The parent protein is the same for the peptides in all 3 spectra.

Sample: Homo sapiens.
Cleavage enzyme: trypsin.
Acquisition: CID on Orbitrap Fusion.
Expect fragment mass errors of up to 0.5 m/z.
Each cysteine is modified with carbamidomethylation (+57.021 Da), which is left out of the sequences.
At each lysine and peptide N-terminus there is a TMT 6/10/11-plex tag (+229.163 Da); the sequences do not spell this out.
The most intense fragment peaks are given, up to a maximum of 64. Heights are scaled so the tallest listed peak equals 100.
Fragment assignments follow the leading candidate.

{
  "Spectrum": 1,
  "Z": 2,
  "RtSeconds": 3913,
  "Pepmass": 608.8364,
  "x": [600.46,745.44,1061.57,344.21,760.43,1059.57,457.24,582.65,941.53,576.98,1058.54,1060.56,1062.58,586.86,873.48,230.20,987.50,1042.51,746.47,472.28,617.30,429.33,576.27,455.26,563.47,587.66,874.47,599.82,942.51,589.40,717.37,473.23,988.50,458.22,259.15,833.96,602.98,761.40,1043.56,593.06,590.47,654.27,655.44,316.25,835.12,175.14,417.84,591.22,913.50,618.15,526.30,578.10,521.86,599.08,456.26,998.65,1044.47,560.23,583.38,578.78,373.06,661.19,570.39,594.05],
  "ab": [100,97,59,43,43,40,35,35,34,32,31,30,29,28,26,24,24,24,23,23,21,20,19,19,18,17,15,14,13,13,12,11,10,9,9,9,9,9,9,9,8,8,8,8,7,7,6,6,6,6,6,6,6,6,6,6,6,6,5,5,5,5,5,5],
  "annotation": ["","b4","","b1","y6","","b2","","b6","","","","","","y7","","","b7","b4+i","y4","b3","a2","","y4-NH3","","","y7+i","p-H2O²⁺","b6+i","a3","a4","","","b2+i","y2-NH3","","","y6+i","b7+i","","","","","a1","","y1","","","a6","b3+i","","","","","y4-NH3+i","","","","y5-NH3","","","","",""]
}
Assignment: NICQPVTR
Confidence: 99%

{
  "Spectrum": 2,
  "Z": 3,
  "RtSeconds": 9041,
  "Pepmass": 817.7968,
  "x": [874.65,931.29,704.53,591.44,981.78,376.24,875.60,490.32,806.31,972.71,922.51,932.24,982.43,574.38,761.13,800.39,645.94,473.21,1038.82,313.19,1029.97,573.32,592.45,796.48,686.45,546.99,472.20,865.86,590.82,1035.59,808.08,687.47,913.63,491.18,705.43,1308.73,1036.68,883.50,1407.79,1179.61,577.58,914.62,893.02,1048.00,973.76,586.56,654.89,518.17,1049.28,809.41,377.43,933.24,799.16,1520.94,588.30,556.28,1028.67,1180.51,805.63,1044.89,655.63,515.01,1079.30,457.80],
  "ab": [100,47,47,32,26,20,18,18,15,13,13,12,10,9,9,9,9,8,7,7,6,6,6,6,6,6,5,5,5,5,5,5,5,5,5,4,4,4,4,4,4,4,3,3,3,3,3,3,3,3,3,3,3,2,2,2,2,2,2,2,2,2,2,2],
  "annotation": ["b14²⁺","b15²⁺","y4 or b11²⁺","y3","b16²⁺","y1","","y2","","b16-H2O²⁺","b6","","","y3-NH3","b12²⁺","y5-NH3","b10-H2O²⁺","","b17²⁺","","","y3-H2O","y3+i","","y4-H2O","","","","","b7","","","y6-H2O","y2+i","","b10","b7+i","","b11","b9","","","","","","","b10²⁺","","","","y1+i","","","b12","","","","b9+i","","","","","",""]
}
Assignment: SFLSEELGSEVLNLLTNK
Confidence: 99%

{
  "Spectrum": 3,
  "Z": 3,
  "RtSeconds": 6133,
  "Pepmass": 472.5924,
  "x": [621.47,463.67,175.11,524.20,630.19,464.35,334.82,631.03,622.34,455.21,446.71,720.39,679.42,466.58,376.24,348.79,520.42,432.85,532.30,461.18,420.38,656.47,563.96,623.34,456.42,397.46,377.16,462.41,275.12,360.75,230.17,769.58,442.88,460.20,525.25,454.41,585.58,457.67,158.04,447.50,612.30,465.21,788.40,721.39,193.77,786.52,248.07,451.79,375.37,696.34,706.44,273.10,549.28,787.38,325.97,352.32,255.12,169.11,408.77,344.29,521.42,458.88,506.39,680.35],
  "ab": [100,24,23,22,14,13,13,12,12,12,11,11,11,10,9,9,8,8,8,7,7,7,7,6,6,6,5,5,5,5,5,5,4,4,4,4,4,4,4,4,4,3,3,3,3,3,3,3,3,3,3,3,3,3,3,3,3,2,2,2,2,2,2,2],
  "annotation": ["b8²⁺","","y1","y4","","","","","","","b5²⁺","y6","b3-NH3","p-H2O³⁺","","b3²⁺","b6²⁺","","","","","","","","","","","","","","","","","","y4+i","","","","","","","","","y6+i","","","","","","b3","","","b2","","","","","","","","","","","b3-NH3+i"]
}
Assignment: RYFPVFSDR
Confidence: 99%

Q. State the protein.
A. Schlafen family member 5 (SLFN5, Q08AF3).

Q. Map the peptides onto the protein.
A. RYFPVFSDR (376-384), SFLSEELGSEVLNLLTNK (542-559), NICQPVTR (625-632).

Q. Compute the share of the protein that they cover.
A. The peptides cover 35 of the 891 residues, i.e. 4%.